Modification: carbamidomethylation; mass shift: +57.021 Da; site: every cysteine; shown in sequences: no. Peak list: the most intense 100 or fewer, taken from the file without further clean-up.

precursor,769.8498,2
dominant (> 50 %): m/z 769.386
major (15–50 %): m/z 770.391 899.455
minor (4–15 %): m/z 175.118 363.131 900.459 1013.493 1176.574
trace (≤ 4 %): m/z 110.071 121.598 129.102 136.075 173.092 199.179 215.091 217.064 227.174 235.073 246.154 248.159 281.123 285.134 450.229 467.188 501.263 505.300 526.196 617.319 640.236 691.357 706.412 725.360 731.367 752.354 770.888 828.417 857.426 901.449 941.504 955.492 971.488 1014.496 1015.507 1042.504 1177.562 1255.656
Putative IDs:
1. M[+15.9949]SQYNPANEEIAR - 99%
PTMs: oxidation on M1
Precursor error: +1.3 ppm
Intensity explained: 27%
Bond coverage: 8 of 12
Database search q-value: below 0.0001
Stretches of unproven order: M1-S2, P6-A7, E9-I11
Fragment annotation:
175.118,y1
246.154,y2
617.319,y5
731.367,y6
899.455,y8
450.229,y8^2
1013.493,y9
1176.574,y10
235.073,b2
363.131,b3
526.196,b4
640.236,b5
217.064,b2-H2O
136.075,imm. Y
900.459,y8 isotope
1014.496,y9 isotope
1015.507,y9 2nd isotope
Likely also present: FHNSLLHADGSITK (2+), giving y2 248.159, b2 285.134, y7 691.357, y8 828.417, y9 941.504, y12 1255.656

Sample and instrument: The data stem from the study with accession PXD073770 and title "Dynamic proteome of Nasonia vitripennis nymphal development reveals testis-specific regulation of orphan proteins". Organism(s): Nasonia vitripennis. For digestion, trypsin was used. Data acquired on Q Exactive HF.